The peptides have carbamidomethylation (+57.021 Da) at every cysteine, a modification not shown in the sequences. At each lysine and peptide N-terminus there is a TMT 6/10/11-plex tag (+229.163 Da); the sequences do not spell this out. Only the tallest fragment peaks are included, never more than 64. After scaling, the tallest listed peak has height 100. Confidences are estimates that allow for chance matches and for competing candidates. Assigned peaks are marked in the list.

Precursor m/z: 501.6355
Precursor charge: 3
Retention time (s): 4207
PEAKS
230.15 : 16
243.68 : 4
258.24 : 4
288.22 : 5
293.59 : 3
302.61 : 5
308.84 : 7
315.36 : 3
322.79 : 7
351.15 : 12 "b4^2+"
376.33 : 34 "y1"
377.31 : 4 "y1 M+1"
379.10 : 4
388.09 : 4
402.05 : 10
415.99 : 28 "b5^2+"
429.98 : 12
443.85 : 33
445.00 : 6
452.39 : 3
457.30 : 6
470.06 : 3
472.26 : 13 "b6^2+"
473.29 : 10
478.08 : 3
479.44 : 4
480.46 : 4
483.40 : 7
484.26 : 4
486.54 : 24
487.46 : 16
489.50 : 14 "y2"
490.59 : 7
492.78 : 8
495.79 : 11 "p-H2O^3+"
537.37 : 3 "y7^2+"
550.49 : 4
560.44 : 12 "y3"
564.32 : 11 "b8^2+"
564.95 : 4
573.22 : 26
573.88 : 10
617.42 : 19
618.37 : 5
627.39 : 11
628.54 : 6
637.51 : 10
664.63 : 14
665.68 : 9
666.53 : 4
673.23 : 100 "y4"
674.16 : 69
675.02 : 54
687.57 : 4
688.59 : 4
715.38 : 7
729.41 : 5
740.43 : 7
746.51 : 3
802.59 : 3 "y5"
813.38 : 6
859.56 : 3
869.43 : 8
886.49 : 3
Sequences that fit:
- AERDELAIK (prob. 0.95)
PTMs: only the fixed ones
Monoisotopic mass: 1501.8870 Da
Precursor mass error: -1.5 ppm
Matched intensity: 32%
Bond coverage: 6 of 8
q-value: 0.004
Source protein: Rootletin (Crocc, Q8CJ40)
Measured neutral mass: 1501.885 Da
Order not shown by the fragments: A1-E2, R3-D4

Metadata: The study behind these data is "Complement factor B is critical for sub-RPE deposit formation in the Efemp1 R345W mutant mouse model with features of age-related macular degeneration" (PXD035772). Species of origin: Mus musculus. The digesting enzyme was trypsin. Acquisition: CID on Orbitrap Fusion Lumos. Fragment masses are of low resolution, good to about 0.5 m/z.